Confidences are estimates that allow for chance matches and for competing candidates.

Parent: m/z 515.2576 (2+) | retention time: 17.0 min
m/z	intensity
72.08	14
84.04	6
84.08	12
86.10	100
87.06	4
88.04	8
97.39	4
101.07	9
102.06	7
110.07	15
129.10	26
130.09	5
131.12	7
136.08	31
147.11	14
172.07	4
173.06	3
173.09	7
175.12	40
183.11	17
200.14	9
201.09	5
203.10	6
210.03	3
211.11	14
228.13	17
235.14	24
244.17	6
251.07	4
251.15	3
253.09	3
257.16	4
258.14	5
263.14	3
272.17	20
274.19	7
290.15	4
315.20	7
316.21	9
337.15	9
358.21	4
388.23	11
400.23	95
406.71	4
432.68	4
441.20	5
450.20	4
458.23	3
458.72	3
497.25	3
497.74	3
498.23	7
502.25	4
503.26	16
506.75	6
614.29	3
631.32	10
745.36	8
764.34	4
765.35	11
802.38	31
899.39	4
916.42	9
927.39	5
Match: LNGNQDNVR
ID confidence: very high
Molecular formula: C40H68N16O16 | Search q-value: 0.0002
Fragment ions: y1+ +R = 175.12, y2+ +V = 274.19, y3+ +N = 388.23, y4+ +D = 503.26, y5+ +Q = 631.32, y6+ +N = 745.36, y7+ +G = 802.38, y8+ +N = 916.42, y8++ = 458.72, b2+ +LN = 228.13, y5-NH3+ = 614.29, y8-NH3+ = 899.39, y8-NH3++ = 450.20, b2-NH3+ = 211.11, a2+ = 200.14, a3+ = 257.16, internal-NG = 172.07, imm(V) = 72.08, imm(Q-NH3) = 84.04, imm(L/I) = 86.10, imm(N) = 87.06, imm(D) = 88.04, imm(Q) = 101.07

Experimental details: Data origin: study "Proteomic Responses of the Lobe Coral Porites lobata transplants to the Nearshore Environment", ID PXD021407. The biological source of the sample is Porites lobata. Sample details: material: coral fragment; extract: host S9 post-mitochondrial protein fraction, tryptic digest. Proteins were cut into peptides with trypsin. Fragmentation was carried out by HCD, with Q Exactive as the instrument.